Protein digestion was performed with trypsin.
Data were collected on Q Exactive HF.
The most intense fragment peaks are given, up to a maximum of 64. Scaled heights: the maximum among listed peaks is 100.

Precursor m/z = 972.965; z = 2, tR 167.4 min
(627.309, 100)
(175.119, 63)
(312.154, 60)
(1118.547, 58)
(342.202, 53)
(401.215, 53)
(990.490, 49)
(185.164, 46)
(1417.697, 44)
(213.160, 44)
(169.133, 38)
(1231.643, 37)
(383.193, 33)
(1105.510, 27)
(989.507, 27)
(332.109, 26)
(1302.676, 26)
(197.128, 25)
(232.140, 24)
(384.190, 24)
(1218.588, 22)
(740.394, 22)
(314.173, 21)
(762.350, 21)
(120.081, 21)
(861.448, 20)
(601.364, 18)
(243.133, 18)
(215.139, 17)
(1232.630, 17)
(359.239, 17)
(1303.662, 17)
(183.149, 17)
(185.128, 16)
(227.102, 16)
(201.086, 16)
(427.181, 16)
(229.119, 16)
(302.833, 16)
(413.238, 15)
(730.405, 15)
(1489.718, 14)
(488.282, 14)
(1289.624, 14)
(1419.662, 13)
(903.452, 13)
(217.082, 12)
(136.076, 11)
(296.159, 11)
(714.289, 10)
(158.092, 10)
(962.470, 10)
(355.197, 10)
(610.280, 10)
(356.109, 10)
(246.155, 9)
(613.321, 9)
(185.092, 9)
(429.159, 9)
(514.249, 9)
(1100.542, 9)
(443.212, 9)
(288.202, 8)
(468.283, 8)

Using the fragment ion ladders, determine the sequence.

Taking the precursor at m/z 972.965 with its charge of 2+, we get a neutral mass of 1943.915 Da.

Start at 19.018 (water plus a proton) and follow the y series from the C-terminus:
y1 175.119: +156.101 = R
y2 246.155: +71.036 = A
y3 359.239: +113.084 = L/I
y4 488.282: +129.043 = E
y5 601.364: +113.082 = L/I
y6 730.405: +129.041 = E
y7 861.448: +131.043 = M
y8 989.507: +128.059 = Q
y9 1118.547: +129.040 = E
y10 1231.643: +113.096 = L/I
y11 1302.676: +71.033 = A
y12 1417.697: +115.021 = D
From the last y ion to the whole peptide (MH+): 527.23 = an unresolved gap

Reading from the N-terminal end, the b series starts at a proton (1.007):
b2 217.082: +216.075 = a mass that would fit D + T, or E + S
b3 332.109: +115.027 = D
b4 429.159: +97.050 = P
b(n) 714.289: +285.130 = a mass that would fit E + R, or V + W

Between the cleavages of b 429.159 and y 1417.697, by the precursor mass: 99.07 = V

Reading, N- to C-terminus: [gap 216.075]DPVDALEQMELELAR (unresolved stretches are given as masses). L stands for leucine or isoleucine, which have the same mass.

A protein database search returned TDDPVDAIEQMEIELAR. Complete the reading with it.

216.075 = TD (calculated 216.075)
The whole peptide comes to 1943.915 Da, against 1943.915 measured.

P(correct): 0.99
Fragment ions: 158.09 y1-NH3; 175.12 y1; 217.08 b2; 246.16 y2; 296.16 int(AIE-H2O); 312.15 int(DPV); 314.17 int(AIE); 332.11 b3; 359.24 y3; 383.19 int(PVDA); 427.18 int(DDPV); 429.16 b4; 488.28 y4; 601.36 y5; 714.29 b7; 730.41 y6; 861.45 y7; 989.51 y8; 1100.54 y9-H2O; 1118.55 y9; 1231.64 y10; 1302.68 y11; 1417.70 y12
Probably co-isolated: IVELAEALDSYIPEPER (2+, m/z 972.50): 213.16 b2; 342.20 b3; 401.22 y3; 627.31 y5; 740.39 y6; 903.45 y7; 990.49 y8; 1105.51 y9; 1489.72 y13